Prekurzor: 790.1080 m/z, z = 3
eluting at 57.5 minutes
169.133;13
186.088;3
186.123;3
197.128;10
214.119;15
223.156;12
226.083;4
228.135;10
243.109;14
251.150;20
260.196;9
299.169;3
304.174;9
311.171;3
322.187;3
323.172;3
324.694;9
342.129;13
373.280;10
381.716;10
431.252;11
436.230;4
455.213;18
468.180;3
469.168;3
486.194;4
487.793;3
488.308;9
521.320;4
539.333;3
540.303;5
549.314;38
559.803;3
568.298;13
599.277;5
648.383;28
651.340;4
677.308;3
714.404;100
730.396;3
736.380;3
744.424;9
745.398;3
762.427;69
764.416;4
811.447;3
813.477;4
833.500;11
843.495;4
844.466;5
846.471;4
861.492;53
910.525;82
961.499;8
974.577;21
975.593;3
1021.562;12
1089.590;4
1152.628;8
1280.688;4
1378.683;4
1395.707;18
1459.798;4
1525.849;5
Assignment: HLAGGLVNVLNGANQPVPEDLIK
Match confidence: 0.99
Calculated monoisotopic mass: 2367.2910 Da | Precursor error: +4.7 ppm | Matched intensity: 85% | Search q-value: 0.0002 | Protein: ATP-dependent RNA helicase DBP3 (DBP3, P20447) | Taxon: Saccharomyces cerevisiae
Assignments:
PV-CO internal	169.133
AN internal	186.088
VN-CO internal	186.123
PV internal	197.128
VN internal	214.119
a2	223.156
LN internal	228.135
NQ internal	243.109
b2	251.150
y2	260.196
LAGG internal	299.169
b3-H2O	304.174
b3	322.187
b7^2	324.694
PED internal	342.129
y3	373.280
b8^2	381.716
b9^2	431.252
b5	436.230
PEDL internal	455.213
b10^2	487.793
y4	488.308
a6	521.320
b6	549.314
y10-NH3^2	568.298
b7	648.383
y6	714.404
b8-NH3	745.398
b8	762.427
y7	813.477
a9	833.500
b9-NH3	844.466
b9	861.492
y8	910.525
b10	974.577
y9-NH3	1021.562
y10	1152.628
y12	1280.688

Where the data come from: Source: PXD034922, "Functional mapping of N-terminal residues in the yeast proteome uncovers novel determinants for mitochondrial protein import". organism=Saccharomyces cerevisiae. The protease used was trypsin. The instrument in this experiment was Q Exactive; ions were fragmented by HCD.